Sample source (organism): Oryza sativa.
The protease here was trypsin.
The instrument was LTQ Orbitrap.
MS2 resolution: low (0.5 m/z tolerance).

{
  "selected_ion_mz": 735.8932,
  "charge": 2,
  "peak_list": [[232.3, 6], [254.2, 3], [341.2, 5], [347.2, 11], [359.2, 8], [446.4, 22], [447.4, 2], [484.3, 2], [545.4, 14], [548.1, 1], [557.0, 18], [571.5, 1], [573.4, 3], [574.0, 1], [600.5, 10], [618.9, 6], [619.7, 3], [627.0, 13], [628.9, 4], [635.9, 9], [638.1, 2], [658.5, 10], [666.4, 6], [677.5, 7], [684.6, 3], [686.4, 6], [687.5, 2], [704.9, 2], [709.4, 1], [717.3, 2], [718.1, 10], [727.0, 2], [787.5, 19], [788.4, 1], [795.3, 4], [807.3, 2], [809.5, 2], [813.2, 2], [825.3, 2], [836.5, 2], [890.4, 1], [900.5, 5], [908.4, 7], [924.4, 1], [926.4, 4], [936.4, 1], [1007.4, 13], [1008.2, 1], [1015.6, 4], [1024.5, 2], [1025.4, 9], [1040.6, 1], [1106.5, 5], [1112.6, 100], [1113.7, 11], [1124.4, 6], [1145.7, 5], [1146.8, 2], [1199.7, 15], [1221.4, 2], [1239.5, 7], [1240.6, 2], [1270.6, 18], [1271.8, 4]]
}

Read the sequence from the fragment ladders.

The precursor at m/z 735.8932 with charge 2+ has a neutral mass of 1469.772 Da.

The y series is read from the C-terminus and starts from water plus a proton (19.018):
y2 232.3: +213.3 = a gap (could be G + R, or N + V, in either order)
y3 347.2: +114.9 = D
y4 446.4: +99.2 = V
y5 545.4: +99.0 = V
y6 658.5: +113.1 = L/I
y7 787.5: +129.0 = E
y8 900.5: +113.0 = L/I
y9 1015.6: +115.1 = D
y10 1112.6: +97.0 = P
y11 1199.7: +87.1 = S
y12 1270.6: +70.9 = A
From: last y ion; to: whole peptide (MH+); difference: 200.2 = a gap (could be A + E, or L/I + S, or T + V, in either order)

b ions: N-terminus first, starting mass one proton (1.007):
b 359.2: +358.2 = a gap, not read here
b 684.6: +325.4 = a gap, not read here
b 926.4: +241.8 = a gap (could be E + L/I, or K/Q + N, in either order)
b 1025.4: +99.0 = V
b 1239.5: +214.1 = a gap (could be D + V, or L/I + T, in either order)
Spacing between the final b ion and MH+ minus water: 213.3 = a gap (could be G + R, or N + V, in either order)

Together the steps give [200.2]ASPDLELVVD[213.3], with each open stretch written as its mass. Each L may be isoleucine.

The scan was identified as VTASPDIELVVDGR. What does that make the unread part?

200.2 = VT (calculated 200.116)
213.3 = GR (calculated 213.123)
Total: 1469.773 Da calculated, 1469.772 Da from the precursor.

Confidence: almost certain, 99%
Assigned peaks: {"232.3": "y2+", "254.2": "b3-H2O+", "341.2": "b4-H2O+", "347.2": "y3+", "359.2": "b4+", "446.4": "y4+", "447.4": "y4+ M+1", "545.4": "y5+", "557.0": "y10++", "600.5": "y11++", "627.0": "y12-H2O++", "635.9": "y12++", "658.5": "y6+", "666.4": "b7-H2O+", "677.5": "y13-H2O++", "684.6": "b7+", "686.4": "y13++", "727.0": "precursor-H2O++", "787.5": "y7+", "788.4": "y7+ M+1", "795.3": "b8-H2O+", "900.5": "y8+", "908.4": "b9-H2O+", "926.4": "b9+", "1015.6": "y9+", "1025.4": "b10+", "1112.6": "y10+", "1113.7": "y10+ M+1", "1199.7": "y11+", "1239.5": "b12+", "1240.6": "b12+ M+1", "1270.6": "y12+", "1271.8": "y12+ M+1"}